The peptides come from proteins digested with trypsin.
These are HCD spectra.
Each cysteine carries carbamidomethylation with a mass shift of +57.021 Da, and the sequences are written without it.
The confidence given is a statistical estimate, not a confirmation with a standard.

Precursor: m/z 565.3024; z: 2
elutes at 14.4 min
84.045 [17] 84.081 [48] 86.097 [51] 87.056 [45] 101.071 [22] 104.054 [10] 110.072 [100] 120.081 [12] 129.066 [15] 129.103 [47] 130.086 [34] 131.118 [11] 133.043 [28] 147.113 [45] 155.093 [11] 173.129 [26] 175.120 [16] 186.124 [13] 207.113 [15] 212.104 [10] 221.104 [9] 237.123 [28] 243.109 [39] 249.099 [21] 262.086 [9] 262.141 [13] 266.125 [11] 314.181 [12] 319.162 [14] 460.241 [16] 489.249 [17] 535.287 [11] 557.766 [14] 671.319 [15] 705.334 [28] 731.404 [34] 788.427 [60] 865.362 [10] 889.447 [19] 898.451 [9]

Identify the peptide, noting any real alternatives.
GANVGPVTGTTR (confidence 99%)

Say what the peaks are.
  788.427 y8
  87.056 N immonium
  243.109 b3
  731.404 y7
  101.071 a2
  175.120 y1
  129.066 b2
  535.287 y5

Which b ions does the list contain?
b2 and b3.

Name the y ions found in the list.
y1, y5, y7 and y8.

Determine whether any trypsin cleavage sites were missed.
None.